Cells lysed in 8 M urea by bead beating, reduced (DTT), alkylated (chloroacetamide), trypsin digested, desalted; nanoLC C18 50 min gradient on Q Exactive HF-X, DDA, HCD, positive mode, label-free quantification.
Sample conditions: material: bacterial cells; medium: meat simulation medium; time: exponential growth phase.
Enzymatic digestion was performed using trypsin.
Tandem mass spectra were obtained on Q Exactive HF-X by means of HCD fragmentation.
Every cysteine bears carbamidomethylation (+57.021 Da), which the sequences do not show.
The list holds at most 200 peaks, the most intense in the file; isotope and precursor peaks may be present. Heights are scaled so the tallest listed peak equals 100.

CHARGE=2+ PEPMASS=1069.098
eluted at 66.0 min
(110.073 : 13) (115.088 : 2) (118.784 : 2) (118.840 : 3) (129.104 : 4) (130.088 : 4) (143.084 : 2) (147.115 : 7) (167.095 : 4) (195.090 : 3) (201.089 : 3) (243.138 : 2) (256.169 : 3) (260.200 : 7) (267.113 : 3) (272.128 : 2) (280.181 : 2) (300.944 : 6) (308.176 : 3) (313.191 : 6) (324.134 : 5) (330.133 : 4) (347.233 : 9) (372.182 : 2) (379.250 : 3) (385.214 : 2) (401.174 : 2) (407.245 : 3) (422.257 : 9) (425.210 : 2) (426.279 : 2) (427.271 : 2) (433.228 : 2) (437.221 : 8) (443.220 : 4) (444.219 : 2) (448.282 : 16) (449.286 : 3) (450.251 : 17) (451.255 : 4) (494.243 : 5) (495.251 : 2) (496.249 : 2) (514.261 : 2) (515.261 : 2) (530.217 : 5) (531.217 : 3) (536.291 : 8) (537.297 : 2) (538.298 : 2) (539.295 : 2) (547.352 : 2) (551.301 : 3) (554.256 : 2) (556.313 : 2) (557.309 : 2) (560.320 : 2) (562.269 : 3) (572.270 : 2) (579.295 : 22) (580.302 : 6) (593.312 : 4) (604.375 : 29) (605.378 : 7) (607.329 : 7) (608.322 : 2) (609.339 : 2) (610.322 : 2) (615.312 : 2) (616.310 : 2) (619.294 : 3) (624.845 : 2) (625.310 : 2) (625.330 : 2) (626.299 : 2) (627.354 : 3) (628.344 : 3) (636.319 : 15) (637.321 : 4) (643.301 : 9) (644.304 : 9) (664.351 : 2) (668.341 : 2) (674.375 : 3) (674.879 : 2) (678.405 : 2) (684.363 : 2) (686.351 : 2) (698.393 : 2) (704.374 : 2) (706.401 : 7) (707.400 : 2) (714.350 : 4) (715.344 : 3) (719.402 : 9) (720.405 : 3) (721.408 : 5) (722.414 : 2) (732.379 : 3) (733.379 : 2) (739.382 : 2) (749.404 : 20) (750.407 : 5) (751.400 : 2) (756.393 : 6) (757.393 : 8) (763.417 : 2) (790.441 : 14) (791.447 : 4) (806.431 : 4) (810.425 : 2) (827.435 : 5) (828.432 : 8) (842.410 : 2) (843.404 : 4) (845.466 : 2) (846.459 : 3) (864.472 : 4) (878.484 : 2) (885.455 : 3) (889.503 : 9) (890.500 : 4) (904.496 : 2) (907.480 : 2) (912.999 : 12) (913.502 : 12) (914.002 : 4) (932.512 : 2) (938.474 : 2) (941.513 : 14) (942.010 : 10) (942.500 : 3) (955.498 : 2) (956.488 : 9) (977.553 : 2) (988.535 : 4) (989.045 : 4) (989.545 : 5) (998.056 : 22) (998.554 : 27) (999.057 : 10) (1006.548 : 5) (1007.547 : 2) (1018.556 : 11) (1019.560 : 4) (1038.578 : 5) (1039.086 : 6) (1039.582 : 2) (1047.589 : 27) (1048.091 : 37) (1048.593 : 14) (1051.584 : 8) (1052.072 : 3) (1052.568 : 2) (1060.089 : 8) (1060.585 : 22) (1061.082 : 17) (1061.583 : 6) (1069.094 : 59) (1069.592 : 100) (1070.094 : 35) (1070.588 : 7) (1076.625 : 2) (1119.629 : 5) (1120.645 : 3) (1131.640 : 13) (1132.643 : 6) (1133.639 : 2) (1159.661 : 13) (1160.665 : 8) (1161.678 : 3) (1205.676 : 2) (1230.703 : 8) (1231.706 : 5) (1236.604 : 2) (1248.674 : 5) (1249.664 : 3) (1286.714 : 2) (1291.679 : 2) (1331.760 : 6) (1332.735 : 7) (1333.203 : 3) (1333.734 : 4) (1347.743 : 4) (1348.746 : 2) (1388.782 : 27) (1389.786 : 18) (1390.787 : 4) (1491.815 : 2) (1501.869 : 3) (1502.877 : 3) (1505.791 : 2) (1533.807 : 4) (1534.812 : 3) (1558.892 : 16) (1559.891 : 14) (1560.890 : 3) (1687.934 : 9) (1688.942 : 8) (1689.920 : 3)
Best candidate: (carb)-VLGHEGIGTVIEVADGVTSLK
Probability correct: 0.90
Cleavages seen: 20 of 20
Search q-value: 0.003
Annotation: [(110.073, "imm(H)"), (115.088, "a1"), (129.104, "y1-H2O"), (130.088, "y1-NH3"), (143.084, "b1"), (147.115, "y1"), (167.095, "internal GH-CO"), (195.090, "internal GH"), (243.138, "internal IE"), (256.169, "b2"), (260.200, "y2"), (267.113, "internal HE"), (272.128, "internal DGV"), (308.176, "internal LGH"), (313.191, "b3"), (324.134, "internal GHE"), (347.233, "y3"), (422.257, "a4"), (437.221, "internal LGHE"), (448.282, "y4"), (449.286, "y4 13C"), (450.251, "b4"), (451.255, "b4 13C"), (547.352, "y5"), (551.301, "a5"), (560.320, "b11^2"), (579.295, "b5"), (580.302, "b5 13C"), (604.375, "y6"), (605.378, "y6 13C"), (608.322, "a6"), (624.845, "b12^2"), (636.319, "b6"), (637.321, "b6 13C"), (674.375, "b13^2"), (674.879, "b13^2 13C"), (719.402, "y7"), (720.405, "y7 13C"), (721.408, "a7"), (722.414, "a7 13C"), (749.404, "b7"), (750.407, "b7 13C"), (790.441, "y8"), (791.447, "y8 13C"), (806.431, "b8"), (889.503, "y9"), (890.500, "y9 13C"), (907.480, "b9"), (912.999, "y18^2"), (913.502, "y18^2 13C"), (914.002, "y18^2 13C2"), (932.512, "y19-H2O^2"), (941.513, "y19^2"), (942.010, "y19^2 13C"), (988.535, "b10-H2O"), (989.545, "y20-NH3^2"), (998.056, "y20^2"), (998.554, "y20^2 13C"), (999.057, "y20^2 13C2"), (1006.548, "b10"), (1007.547, "b10 13C"), (1018.556, "y10"), (1019.560, "y10 13C"), (1060.089, "precursor-H2O^2"), (1060.585, "precursor-NH3^2"), (1061.082, "precursor-NH3^2 13C"), (1061.583, "precursor-NH3^2 13C2"), (1069.094, "precursor^2"), (1069.592, "precursor^2 13C"), (1070.094, "precursor^2 13C2"), (1070.588, "precursor^2 13C3"), (1119.629, "b11"), (1131.640, "y11"), (1132.643, "y11 13C"), (1133.639, "y11 13C2"), (1230.703, "y12"), (1231.706, "y12 13C"), (1248.674, "b12"), (1331.760, "y13"), (1347.743, "b13"), (1348.746, "b13 13C"), (1388.782, "y14"), (1389.786, "y14 13C"), (1390.787, "y14 13C2"), (1501.869, "y15"), (1502.877, "y15 13C"), (1533.807, "b15"), (1534.812, "b15 13C"), (1558.892, "y16"), (1559.891, "y16 13C"), (1560.890, "y16 13C2"), (1687.934, "y17"), (1688.942, "y17 13C")]